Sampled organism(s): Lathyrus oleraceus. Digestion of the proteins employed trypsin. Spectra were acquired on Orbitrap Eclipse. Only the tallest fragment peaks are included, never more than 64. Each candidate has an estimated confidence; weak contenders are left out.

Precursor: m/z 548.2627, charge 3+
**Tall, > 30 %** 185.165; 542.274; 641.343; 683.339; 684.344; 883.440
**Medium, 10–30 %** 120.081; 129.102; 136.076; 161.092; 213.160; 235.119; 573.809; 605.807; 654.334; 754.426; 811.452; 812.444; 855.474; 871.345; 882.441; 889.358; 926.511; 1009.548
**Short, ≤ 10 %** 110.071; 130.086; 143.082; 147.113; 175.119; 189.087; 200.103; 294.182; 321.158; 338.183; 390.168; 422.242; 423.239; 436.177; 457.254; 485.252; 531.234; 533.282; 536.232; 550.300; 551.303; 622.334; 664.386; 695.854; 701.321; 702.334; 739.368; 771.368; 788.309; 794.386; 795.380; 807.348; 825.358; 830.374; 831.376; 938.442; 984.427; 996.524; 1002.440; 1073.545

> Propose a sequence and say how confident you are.
TSM[+15.9949]PHM[+15.9949]ATLVGFYR
Confidence: 0.99

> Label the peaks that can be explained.
110.071,H immonium
120.081,F immonium
136.076,Y immonium
161.092,a2
175.119,y1
185.165,int(LV-CO)
189.087,b2
213.160,int(LV)
235.119,int(PH)
321.158,y2-NH3
338.183,y2
436.177,b8-H2O++
485.252,y3
542.274,y4
573.809,y10-CH4SO++
605.807,y10++
622.334,y11-CH4SO++
641.343,y5
654.334,y11++
739.368,y13-CH4SO++
754.426,y6
771.368,y13++
788.309,b7
825.358,b8-CH4SO
855.474,y7
871.345,b8-H2O
889.358,b8
926.511,y8
938.442,b9-CH4SO
984.427,b9-H2O
1002.440,b9
1009.548,y9-CH4SO
1073.545,y9

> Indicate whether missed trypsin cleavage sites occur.
The peptide contains none.

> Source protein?
N-acetyltransferase domain-containing protein (KIW84_023260, A0A9D4YGZ8, Pisum sativum), residues 144 to 157.

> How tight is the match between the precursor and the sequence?
Since the calculated m/z is 548.2621, the error works out to +1.2 ppm.